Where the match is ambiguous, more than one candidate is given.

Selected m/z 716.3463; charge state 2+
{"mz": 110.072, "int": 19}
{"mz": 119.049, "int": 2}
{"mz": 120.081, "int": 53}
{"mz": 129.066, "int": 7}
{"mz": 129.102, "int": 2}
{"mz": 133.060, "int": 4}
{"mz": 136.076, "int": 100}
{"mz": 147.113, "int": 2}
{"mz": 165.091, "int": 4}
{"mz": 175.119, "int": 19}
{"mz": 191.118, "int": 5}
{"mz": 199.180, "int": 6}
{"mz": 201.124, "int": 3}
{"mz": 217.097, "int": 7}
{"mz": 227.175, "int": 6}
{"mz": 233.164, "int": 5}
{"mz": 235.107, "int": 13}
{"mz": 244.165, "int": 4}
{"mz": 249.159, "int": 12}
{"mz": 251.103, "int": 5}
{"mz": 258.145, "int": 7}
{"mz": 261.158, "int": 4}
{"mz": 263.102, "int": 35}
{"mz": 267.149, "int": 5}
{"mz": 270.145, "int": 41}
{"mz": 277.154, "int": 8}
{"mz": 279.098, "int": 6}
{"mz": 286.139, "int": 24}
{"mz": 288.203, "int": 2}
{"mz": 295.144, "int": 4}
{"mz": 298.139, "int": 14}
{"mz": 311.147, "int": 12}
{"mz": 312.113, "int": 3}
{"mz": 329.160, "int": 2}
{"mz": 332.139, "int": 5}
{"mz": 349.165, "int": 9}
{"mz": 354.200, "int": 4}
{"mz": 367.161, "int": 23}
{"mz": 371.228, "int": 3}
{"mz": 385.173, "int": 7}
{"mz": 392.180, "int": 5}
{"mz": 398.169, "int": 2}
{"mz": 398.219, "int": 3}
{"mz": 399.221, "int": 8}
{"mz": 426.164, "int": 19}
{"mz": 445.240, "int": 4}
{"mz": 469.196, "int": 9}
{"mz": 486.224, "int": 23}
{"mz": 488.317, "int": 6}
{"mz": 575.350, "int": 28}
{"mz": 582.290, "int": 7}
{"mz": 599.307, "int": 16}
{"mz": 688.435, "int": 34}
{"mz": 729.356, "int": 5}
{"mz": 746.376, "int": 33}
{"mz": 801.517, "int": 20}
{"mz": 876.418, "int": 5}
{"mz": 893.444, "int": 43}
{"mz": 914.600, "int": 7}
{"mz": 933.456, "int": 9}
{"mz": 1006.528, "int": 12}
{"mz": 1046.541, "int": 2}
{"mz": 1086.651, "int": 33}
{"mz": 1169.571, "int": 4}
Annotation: 175.12 [y1 +R] | 349.17 [y2 +C[Propionamide]] | 486.22 [y3 +H] | 599.31 [y4 +I] | 746.38 [y5 +F] | 893.44 [y6 +F] | 1006.53 [y7 +L] | 263.10 [b2 +FD] | 426.16 [b3 +Y] | 332.14 [y2-17] | 469.20 [y3-17] | 729.36 [y5-17] | 876.42 [y6-17] | 235.11 [a2] | 398.17 [a3] | 233.16 [LF-28 internal] | 249.16 [YL-28 internal] | 251.10 [DY-28 internal] | 261.16 [LF internal] | 267.15 [FF-28 internal] | 277.15 [YL internal] | 279.10 [DY internal] | 295.14 [FF internal] | 312.11 [HC[Propionamide] internal] | 392.18 [DYL internal] | 398.22 [FIH internal] | 110.07 [H immonium] | 120.08 [F immonium] | 136.08 [Y immonium]
Top candidate: FDYLFFIHC[Propionamide]R [90%]
Precursor mass error: -1.7 ppm | Share of listed intensity explained: 58% | Bonds covered: 8 of 9 | Taxon: Mus musculus | Residues whose order the peaks leave open: F1-D2

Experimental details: The sample derives from Mus musculus. The enzyme used for digestion was trypsin. MS2 spectra: HCD, acquired on Q Exactive HF.